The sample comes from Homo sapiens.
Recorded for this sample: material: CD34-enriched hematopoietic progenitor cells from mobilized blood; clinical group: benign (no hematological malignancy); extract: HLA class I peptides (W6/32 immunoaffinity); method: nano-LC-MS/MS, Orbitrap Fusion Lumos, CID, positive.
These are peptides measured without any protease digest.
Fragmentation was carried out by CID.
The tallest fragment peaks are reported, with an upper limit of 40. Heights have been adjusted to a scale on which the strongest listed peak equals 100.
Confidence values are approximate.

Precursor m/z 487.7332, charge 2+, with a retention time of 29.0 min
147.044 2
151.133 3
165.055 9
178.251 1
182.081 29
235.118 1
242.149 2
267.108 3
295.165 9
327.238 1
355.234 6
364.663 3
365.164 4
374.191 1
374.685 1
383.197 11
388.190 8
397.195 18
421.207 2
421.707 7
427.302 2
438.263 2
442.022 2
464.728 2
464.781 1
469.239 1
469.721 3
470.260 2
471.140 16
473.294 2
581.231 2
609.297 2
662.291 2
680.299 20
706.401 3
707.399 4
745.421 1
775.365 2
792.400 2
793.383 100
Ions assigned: 182.081 is y1 | 295.165 is y2 | 581.231 is b6 | 680.299 is b7 | 793.383 is b8 | 397.195 is b8++ | 662.291 is b7-H2O | 775.365 is b8-H2O | 388.190 is b8-H2O++ | 235.118 is int(PH)
Putative peptide: SPHSGDVLY [strong, 90%]
Mods: none
Molecular formula: C43H63N11O15
Calculated monoisotopic mass: 973.4505 Da
Precursor mass error: +1.4 ppm
Explained intensity: 65%
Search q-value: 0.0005
Species: Homo sapiens
Precursor neutral mass: 973.452 Da